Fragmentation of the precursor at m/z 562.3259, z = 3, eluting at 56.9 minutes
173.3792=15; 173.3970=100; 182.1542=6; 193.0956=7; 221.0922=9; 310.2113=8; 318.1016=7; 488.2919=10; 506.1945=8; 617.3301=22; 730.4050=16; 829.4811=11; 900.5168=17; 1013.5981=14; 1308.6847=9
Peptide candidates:
1. GYAAPLVIAVIEELAR [90%]
Modified residues: none | Calculated mass: 1683.9560 Da | Precursor error: -0.1 ppm | Cleavages seen: 7 of 15 | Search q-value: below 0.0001 | Source protein: Peptidase M20 dimerisation domain-containing protein (FEAC_27960, A0A0D8FQP2) | Residues: 131-146 | Taxon: Ferrimicrobium acidiphilum | Observed mass: 1683.956 Da | Order not shown by the fragments: G1-Y2, A3-V7, E13-R16
Annotated peaks:
193.0956,a2
221.0922,b2
310.2113,int. PLV
488.2919,y4
617.3301,y5
730.4050,y6
829.4811,y7
900.5168,y8
1013.5981,y9

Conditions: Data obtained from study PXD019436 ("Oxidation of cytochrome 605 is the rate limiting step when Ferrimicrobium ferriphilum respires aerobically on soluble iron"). The specimen is from Ferrimicrobium acidiphilum DSM 19497. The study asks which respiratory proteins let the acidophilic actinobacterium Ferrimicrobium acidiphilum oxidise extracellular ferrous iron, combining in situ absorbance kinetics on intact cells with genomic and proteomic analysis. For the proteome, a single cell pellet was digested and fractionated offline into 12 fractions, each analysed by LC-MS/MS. Sample details: run type: fraction series; strain: DSM 19497; material: cells; fraction: basic reverse phase fraction 05. Protein cleavage by trypsin. Spectra from Orbitrap Fusion, fragmentation method HCD.